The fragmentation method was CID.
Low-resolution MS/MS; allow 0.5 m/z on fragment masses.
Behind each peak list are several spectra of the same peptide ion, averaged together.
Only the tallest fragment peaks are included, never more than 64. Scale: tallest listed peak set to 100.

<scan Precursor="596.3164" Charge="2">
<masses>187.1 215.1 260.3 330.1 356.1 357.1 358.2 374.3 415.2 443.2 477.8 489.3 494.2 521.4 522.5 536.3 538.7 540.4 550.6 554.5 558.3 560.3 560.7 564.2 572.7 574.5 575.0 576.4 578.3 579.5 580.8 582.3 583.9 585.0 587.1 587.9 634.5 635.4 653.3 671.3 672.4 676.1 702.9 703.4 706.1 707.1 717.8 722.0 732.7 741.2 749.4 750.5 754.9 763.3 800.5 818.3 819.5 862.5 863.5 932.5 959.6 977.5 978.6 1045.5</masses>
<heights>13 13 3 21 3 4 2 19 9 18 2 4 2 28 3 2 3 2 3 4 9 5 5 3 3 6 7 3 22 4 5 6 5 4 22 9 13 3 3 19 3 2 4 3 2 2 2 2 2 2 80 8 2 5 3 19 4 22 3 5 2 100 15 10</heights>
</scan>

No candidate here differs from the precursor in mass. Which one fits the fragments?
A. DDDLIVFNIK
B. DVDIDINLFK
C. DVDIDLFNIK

Pick C, DVDIDLFNIK.

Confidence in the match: almost certain
Assignments: 260.3 [y2]; 374.3 [y3]; 521.4 [y4]; 634.5 [y5]; 749.4 [y6]; 862.5 [y7]; 977.5 [y8]; 489.3 [y8^2+]; 215.1 [b2]; 330.1 [b3]; 443.2 [b4]; 558.3 [b5]; 671.3 [b6]; 818.3 [b7]; 932.5 [b8]; 1045.5 [b9]; 959.6 [y8-H2O]; 653.3 [b6-H2O]; 187.1 [a2]; 415.2 [a4]; 587.1 [prec-H2O^2+]; 522.5 [y4 isotope]; 635.4 [y5 isotope]; 672.4 [b6 isotope]; 750.5 [y6 isotope]; 863.5 [y7 isotope]; 978.6 [y8 isotope]